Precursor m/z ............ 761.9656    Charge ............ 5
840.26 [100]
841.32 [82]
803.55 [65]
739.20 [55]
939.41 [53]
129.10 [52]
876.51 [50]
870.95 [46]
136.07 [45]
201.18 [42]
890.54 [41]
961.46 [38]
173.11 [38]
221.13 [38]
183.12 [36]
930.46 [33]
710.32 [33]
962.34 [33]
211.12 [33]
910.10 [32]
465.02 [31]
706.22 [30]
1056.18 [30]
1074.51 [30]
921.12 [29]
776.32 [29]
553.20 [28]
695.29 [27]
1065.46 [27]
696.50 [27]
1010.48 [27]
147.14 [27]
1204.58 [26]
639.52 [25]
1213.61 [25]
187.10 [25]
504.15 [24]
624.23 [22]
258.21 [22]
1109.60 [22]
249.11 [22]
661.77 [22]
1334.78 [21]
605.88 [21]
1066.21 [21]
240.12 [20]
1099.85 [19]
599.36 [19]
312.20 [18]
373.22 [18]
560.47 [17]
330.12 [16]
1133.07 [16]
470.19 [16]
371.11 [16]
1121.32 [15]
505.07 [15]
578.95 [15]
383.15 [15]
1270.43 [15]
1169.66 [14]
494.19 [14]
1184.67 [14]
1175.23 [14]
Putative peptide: EDQKGQEHTIDELKQDSFPISLEQAVTDAAM[Oxidation]TSK
How sure: probable
Formula: C160H257N43O62S
Error: -2.2 ppm
Bond coverage: 14 of 33
Protein match: Microtubule-associated protein 2 (Map2, P20357)
Species: Mus musculus
Neutral mass: 3804.792 Da
Peaks accounted for: 129.10 is y1-H2O; 147.14 is y1; 373.22 is b3; 470.19 is y9²⁺; 553.20 is y5; 624.23 is y6; 706.22 is b12²⁺; 710.32 is b18³⁺; 739.20 is y7; 840.26 is y8; 890.54 is b15²⁺; 939.41 is y9; 1010.48 is y10; 1065.46 is b18²⁺; 1133.07 is y21-H2O²⁺; 1204.58 is b21-H2O²⁺; 1213.61 is b21²⁺; 1270.43 is b22²⁺; 1334.78 is b23²⁺

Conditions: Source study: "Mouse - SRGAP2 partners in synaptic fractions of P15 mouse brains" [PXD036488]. Organism of origin: Mus musculus. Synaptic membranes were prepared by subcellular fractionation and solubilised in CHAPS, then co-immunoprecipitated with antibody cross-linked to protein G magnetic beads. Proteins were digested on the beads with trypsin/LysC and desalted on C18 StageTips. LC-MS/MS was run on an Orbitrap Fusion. The sample: strain: Swiss; material: brain synaptic membrane fraction; time: postnatal day 15; extract: co-immunoprecipitation, on-bead tryptic digest. The proteins had been digested by trypsin. Note that the data were acquired on Orbitrap Fusion with HCD fragmentation. Low-resolution MS/MS; allow 0.5 m/z on fragment masses.